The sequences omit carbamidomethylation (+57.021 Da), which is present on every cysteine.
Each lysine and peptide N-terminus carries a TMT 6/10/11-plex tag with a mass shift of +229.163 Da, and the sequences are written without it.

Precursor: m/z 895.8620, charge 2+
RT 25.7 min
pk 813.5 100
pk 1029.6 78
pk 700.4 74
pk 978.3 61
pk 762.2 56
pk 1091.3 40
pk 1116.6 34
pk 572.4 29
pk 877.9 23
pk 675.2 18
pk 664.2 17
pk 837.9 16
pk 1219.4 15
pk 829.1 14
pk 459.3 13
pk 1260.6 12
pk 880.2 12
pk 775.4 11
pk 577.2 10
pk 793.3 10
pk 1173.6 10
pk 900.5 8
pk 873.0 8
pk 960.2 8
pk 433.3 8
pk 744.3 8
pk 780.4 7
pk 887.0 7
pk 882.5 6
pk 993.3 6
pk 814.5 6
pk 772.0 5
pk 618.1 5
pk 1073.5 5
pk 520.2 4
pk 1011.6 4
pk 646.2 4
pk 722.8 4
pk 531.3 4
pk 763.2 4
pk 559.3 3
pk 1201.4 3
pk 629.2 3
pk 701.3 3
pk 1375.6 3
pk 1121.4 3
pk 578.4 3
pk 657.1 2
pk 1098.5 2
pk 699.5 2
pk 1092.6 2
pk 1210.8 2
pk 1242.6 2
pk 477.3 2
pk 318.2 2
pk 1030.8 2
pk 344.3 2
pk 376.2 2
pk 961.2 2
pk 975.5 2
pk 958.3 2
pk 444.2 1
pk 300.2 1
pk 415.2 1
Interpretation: NDLQLSESGSDS(+79.97)DD
Reliability: very high
PTMs: phosphorylation on S12
Chemical formula: C64[13C]4H109N17[15N]O36P
Calculated mass: 1789.7094 Da
Matched intensity: 85%
Bond coverage: 11 of 13
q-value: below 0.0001
Neutral mass: 1789.709 Da
Residues whose order the peaks leave open: S12-D14
Peak assignments: 531.3: y4; 618.1: y5; 675.2: y6; 762.2: y7; 978.3: y9; 1091.3: y10; 1219.4: y11; 344.3: b1; 459.3: b2; 572.4: b3; 700.4: b4; 813.5: b5; 900.5: b6; 1029.6: b7; 1116.6: b8; 1173.6: b9; 1260.6: b10; 1375.6: b11; 318.2: y3-H3PO4; 433.3: y4-H3PO4; 520.2: y5-H3PO4; 577.2: y6-H3PO4; 657.1: y6-H2O; 664.2: y7-H3PO4; 744.3: y7-H2O; 793.3: y8-H3PO4; 880.2: y9-H3PO4; 960.2: y9-H2O; 993.3: y10-H3PO4; 1073.5: y10-H2O; 1121.4: y11-H3PO4; 1201.4: y11-H2O; 882.5: b6-H2O; 1011.6: b7-H2O; 1098.5: b8-H2O; 1242.6: b10-H2O; 887.0: prec-H2O 2+; 701.3: b4 isotope; 763.2: y7 isotope; 814.5: b5 isotope; 961.2: y9-H2O isotope; 1030.8: b7 isotope

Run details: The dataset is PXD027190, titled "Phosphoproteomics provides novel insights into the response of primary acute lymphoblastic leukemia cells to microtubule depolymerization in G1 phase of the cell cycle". Taxon: Homo sapiens. Experimental condition: strain: ALL-5 primary acute lymphoblastic leukemia cells; material: cells (G1 phase, elutriated); health: acute lymphoblastic leukemia; medium: Iscove's Modified Dulbecco's Medium with supplements; extract: phosphopeptide enriched (TiO2 and Fe-NTA). The protease used was trypsin. Note that the instrument was Orbitrap Fusion Lumos. Fragment masses are of low resolution, good to about 0.5 m/z.